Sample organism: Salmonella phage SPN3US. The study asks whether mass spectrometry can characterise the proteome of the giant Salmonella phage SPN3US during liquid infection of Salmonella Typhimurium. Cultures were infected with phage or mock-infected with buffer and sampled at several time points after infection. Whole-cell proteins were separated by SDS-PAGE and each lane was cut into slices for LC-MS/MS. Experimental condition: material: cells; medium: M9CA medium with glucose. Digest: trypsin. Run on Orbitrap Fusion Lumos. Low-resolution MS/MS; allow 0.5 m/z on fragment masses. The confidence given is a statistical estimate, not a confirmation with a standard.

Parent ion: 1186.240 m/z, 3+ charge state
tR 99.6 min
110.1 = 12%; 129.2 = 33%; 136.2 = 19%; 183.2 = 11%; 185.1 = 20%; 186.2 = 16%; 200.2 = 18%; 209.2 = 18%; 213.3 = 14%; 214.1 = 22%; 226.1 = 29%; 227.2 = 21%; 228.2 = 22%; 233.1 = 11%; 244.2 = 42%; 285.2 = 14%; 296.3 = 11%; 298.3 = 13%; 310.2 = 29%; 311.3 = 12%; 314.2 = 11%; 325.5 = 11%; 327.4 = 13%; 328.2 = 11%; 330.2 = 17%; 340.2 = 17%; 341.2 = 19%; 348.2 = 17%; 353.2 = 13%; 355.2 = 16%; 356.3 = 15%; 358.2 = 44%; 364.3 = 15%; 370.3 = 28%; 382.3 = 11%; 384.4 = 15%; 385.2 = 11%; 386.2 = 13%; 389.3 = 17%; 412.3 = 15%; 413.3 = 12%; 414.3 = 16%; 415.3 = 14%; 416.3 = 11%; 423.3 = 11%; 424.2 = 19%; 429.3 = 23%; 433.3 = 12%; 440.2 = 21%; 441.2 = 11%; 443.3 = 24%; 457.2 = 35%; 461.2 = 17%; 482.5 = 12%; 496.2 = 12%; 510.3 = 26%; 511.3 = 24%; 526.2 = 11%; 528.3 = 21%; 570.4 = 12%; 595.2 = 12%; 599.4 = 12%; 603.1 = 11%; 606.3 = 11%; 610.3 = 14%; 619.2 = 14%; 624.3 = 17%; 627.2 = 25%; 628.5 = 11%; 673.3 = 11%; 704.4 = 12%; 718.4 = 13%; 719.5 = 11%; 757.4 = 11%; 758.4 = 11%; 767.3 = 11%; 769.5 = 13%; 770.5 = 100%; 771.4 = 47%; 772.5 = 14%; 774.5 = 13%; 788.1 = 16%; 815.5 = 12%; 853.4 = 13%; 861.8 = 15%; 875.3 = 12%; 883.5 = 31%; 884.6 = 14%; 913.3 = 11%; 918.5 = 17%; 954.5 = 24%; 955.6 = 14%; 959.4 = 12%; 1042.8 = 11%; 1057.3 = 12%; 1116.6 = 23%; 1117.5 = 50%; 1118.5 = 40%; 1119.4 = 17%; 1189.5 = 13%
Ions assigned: 310.2 = y2; 423.3 = y3; 510.3 = y4; 673.3 = y5; 770.5 = y6; 883.5 = y7; 954.5 = y8; 1117.5 = y9; 918.5 = y15++; 1042.8 = y17++; 244.2 = b2; 358.2 = b3; 457.2 = b4; 528.3 = b5; 314.2 = b6++; 788.1 = b14++; 129.2 = y1-H2O; 340.2 = b3-H2O; 440.2 = b4-NH3; 610.3 = b6-NH3; 757.4 = b7-NH3; 599.4 = a6; 110.1 = H immonium; 136.2 = Y immonium; 771.4 = y6 13C; 884.6 = y7 13C; 955.6 = y8 13C; 1118.5 = y9 13C
Putative peptide: DKNVAVFDTAFHQTM(+15.99)PEESYLYALPYSLYK [0.99]
PTMs: oxidation on M15; Molecular formula: C165H238N36O50S; Monoisotopic mass: 3555.6908 Da; Backbone bonds with an ion: 16 of 29; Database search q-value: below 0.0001; Residues whose order the peaks leave open: D1-K2, F7-Q13, P16-L21, Y29-K30